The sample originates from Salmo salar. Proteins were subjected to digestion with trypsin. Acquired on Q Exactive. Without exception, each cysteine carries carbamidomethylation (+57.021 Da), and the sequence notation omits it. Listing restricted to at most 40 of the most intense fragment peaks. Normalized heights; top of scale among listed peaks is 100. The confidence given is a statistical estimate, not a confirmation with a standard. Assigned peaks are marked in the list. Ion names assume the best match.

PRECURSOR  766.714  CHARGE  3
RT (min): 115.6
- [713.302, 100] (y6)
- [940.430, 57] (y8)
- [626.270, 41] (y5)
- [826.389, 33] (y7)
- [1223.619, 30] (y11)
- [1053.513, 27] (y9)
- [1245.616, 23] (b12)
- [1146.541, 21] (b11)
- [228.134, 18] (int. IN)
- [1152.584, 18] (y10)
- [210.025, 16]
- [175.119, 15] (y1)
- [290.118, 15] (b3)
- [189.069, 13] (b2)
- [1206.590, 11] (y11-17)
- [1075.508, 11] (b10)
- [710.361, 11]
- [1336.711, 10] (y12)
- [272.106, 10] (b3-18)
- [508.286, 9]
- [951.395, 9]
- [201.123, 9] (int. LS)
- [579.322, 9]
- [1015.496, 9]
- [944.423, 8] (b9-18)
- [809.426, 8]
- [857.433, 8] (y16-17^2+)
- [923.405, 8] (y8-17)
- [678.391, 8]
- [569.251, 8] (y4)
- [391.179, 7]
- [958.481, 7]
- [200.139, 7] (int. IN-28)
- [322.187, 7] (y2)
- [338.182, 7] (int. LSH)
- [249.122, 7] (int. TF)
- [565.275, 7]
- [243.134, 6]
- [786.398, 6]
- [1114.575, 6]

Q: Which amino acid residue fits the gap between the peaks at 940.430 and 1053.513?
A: The two peaks differ by 113.083; this matches leucine or isoleucine (L/I), residue mass 113.084.

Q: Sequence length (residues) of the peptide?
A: Peptide length = 21 residues.

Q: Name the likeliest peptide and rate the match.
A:
1) MGTFMGLSHLAVINLSGSCFR - firm, 99%

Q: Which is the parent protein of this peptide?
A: Insulin-like growth factor-binding protein complex acid labile subunit (LOC106607361, A0A1S3S5X3), residues 349 to 369 (not unique: other genes encoding it, 1).

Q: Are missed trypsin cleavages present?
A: None present.